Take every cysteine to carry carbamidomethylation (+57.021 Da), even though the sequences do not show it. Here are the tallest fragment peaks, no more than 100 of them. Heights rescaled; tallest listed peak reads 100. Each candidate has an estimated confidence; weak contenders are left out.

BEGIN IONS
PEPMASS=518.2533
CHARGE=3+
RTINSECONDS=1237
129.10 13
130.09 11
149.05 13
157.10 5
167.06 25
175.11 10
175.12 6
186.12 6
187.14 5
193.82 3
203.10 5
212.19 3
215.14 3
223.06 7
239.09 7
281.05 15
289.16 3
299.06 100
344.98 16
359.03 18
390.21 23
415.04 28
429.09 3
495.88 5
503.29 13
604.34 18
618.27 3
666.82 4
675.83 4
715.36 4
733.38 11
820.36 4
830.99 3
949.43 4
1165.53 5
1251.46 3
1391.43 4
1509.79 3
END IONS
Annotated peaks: 175.12 [y(1) +R]; 289.16 [y(2) +N]; 390.21 [y(3) +T]; 503.29 [y(4) +L]; 604.34 [y(5) +T]; 733.38 [y(6) +E]; 1165.53 [y(10)]; 675.83 [y(12)++ +GK]; 203.10 [b(2) +TT]; 820.36 [b(8)]; 666.82 [y(12)-H2O++]; 175.11 [a(2)]
Best candidate: TTGKSESEETLTNR, 0.99
Calculated monoisotopic mass: 1551.7376 Da
Share of listed intensity explained: 26%
Backbone bonds with an ion: 8 of 13
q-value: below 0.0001
Taxon: Bacillus atrophaeus
Order not fixed by the main ion series: G3-K4, S5-E8

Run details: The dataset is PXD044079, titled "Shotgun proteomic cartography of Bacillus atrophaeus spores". Species of origin: Bacillus atrophaeus ATCC 9372. Recorded for this sample: strain: ATCC 9372; material: spores; extract: SDS-PAGE single band, trypsin digest. Enzyme: trypsin. The measurements were made on Q Exactive HF.